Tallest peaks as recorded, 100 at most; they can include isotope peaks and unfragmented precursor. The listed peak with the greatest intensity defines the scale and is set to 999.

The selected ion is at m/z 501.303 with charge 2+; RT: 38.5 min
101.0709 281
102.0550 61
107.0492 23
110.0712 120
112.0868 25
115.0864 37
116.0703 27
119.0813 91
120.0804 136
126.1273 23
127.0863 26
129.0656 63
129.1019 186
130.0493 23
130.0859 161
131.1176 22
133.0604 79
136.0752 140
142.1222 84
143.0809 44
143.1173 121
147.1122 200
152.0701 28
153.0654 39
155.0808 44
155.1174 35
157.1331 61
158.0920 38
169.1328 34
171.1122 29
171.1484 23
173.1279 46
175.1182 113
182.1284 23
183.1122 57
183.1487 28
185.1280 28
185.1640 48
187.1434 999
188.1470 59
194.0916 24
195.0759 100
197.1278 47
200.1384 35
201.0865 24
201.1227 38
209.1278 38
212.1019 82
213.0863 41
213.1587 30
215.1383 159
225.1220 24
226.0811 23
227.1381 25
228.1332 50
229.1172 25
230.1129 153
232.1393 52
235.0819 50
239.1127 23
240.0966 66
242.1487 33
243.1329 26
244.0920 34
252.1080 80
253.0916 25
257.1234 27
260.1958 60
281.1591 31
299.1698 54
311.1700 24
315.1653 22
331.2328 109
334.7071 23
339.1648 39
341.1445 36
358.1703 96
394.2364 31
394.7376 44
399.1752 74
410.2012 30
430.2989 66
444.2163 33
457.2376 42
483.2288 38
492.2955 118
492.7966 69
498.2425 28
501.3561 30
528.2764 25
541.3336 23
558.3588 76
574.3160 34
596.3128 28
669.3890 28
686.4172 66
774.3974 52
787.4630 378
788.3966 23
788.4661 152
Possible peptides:
- TLTQQVAIK (0.99)
Modified residues: none; Formula: C44H80N12O14; Calculated mass: 1000.5917 Da; Explained intensity: 49%; Precursor neutral mass: 1000.591 Da
Peak labels:
| m/z | ion |
|---|---|
| 101.0709 | imm. Q |
| 129.1019 | y1-H2O |
| 130.0859 | y1-NH3 |
| 147.1122 | y1 |
| 187.1434 | a2 |
| 188.1470 | a2 isotope |
| 197.1278 | b2-H2O |
| 215.1383 | b2 |
| 260.1958 | y2 |
| 299.1698 | internal QVA |
| 331.2328 | y3 |
| 358.1703 | internal TQQ |
| 394.2364 | y7++ |
| 430.2989 | y4 |
| 457.2376 | internal TQQV |
| 492.2955 | p-H2O++ |
| 492.7966 | p-H2O++ isotope |
| 541.3336 | y5-NH3 |
| 558.3588 | y5 |
| 669.3890 | y6-NH3 |
| 686.4172 | y6 |
| 787.4630 | y7 |
| 788.4661 | y7 isotope |

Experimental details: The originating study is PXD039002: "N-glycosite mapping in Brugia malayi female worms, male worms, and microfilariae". Organism of origin: Brugia malayi. Digestion of the proteins employed trypsin. The spectra come from Q Exactive, and fragmentation was by HCD.